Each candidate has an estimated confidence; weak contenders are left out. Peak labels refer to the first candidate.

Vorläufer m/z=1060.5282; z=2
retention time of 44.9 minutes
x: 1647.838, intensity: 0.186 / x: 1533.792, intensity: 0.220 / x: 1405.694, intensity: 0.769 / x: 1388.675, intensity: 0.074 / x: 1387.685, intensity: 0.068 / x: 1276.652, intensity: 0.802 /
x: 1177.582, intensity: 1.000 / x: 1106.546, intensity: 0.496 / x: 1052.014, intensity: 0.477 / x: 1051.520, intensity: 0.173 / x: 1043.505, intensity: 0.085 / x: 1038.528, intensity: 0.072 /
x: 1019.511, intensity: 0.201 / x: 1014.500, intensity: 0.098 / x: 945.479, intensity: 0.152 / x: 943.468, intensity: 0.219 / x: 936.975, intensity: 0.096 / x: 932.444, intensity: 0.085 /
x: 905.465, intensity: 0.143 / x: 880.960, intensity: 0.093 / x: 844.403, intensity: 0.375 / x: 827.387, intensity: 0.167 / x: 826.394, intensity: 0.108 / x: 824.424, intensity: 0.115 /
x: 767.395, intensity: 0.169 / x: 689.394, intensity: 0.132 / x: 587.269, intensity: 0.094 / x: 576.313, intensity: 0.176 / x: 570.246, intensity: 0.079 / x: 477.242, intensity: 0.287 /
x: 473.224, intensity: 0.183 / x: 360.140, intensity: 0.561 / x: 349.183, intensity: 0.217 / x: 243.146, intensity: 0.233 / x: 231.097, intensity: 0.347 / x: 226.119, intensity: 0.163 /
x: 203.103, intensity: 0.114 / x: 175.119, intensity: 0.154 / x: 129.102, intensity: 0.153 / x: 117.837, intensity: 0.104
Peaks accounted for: y_1 at 175.119, y_3 at 349.183, y_4 at 477.242, y_5 at 576.313, y_6 at 689.394, y_8 at 905.465, y_9 at 1019.511, y_10 at 1106.546, y_11 at 1177.582, y_12 at 1276.652, y_13 at 1405.694, y_14 at 1533.792, y_14²⁺ at 767.395, y_15 at 1647.838, y_15²⁺ at 824.424, y_16²⁺ at 880.960, y_17²⁺ at 945.479, b_2 at 231.097, b_3 at 360.140, b_4 at 473.224, b_5 at 587.269, b_7 at 844.403, b_8 at 943.468, b_9 at 1014.500, y_13-H2O at 1387.685, y_13-NH3 at 1388.675, y_17-NH3²⁺ at 936.975, b_5-NH3 at 570.246, b_7-H2O at 826.394, b_7-NH3 at 827.387, a_2 at 203.103, parent-H2O²⁺ at 1051.520, parent-NH3²⁺ at 1052.014, internal-NK at 243.146
Proposed peptide: TEELNKEVASNSELVQSSR
Match probability: 99%
Not ruled out: -
Precursor mass error: +1.2 ppm | Species: Homo sapiens | Neutral mass: 2119.042 Da | Residues whose order the peaks leave open: T1-E2, S12-E13

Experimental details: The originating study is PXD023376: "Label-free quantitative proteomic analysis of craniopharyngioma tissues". This sample is of Homo sapiens origin. Sample details: material: tumor tissue; clinical group: papillary craniopharyngioma. Cleavage enzyme: trypsin. For these measurements the instrument was Q Exactive Plus and fragmentation was done by HCD.